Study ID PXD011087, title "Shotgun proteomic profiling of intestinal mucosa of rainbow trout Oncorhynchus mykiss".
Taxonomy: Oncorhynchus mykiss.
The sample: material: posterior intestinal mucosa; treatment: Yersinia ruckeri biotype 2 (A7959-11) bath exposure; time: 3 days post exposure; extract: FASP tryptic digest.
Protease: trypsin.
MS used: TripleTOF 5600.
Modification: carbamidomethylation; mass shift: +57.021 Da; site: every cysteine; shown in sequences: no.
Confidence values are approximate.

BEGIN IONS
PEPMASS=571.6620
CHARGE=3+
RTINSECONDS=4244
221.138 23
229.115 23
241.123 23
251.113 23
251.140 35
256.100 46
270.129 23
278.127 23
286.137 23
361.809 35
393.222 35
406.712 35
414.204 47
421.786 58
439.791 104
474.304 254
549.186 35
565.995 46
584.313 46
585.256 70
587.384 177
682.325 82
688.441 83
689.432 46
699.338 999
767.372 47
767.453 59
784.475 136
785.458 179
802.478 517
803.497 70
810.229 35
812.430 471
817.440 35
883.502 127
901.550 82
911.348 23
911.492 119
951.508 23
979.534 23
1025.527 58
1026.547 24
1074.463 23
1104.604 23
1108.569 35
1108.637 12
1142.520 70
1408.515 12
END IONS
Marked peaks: b6 = 699.338; y7 = 802.478; b7 = 812.430; y4 = 474.304; y7-NH3 = 785.458; y5 = 587.384; y7-H2O = 784.475; a8 = 883.502; b8 = 911.492; y6 = 688.441; y8 = 901.550; b6-NH3 = 682.325; b9 = 1025.527; b3 = 414.204; precursor-NH3+++ = 565.995; b5 = 584.313; b10-H2O = 1108.569; y7-NH3++ = 393.222; b7++ = 406.712; int. DI = 229.115; int. LGD = 286.137
Sequence: REQLGDIVNTLSVLR
ID confidence: 99%
Elemental formula: C73H129N23O24
Monoisotopic mass: 1711.9581 Da
Precursor mass error: +3.6 ppm
Intensity explained: 78%
Cleavages seen: 8 of 14
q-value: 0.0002
Residues the ladder does not order: R1-Q3, L4-G5, S12-R15